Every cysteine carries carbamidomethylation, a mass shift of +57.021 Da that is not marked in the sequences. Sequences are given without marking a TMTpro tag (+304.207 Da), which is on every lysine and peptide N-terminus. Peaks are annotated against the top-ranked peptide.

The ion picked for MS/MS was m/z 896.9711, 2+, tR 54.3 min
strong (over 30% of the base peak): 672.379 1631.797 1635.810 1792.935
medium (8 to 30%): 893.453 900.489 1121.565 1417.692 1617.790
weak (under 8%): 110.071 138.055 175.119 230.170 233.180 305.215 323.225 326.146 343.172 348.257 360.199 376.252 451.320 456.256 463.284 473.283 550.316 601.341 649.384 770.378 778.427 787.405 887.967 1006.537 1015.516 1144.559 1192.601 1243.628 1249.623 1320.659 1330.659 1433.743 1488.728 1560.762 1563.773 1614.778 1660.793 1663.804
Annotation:
175.119 y1
305.215 whole tag
343.172 y3-17
348.257 a1
360.199 y3
376.252 b1
456.256 y4-17
463.284 b2
473.283 y4
550.316 b3
601.341 y6
649.384 b4
672.379 y7
770.378 y8-17
778.427 b5
787.405 y8
887.967 p-18^2
893.453 b6
900.489 y9
1006.537 b7
1015.516 y10
1121.565 b8
1144.559 y11
1192.601 b9
1243.628 y12
1249.623 b10
1320.659 b11
1330.659 y13
1417.692 y14
1433.743 b12
1792.935 p
Top hit: ASSVEDIDAGAIGQR
Confidence in the match: high
Alternatives: none close
Modified residues: only the fixed ones | Theoretical neutral mass: 1791.9287 Da | Precursor mass error: -0.6 ppm | Intensity explained: 64% | Backbone bonds with an ion: 13 of 14 | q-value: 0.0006 | Organism: Rattus norvegicus | Termini: one end was not made by the enzyme | Order taken from the database: G13-Q14

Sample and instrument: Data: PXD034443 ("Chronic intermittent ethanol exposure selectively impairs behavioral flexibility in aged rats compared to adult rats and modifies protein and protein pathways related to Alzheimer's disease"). Species sampled: Rattus norvegicus. Conditions of this sample: material: hippocampus; time: aged (70 weeks old at start); tmt mix: ethanol gavage and water gavage rats; fraction: 11. Proteins were digested with trypsin. The mass spectrometer was Q Exactive HF.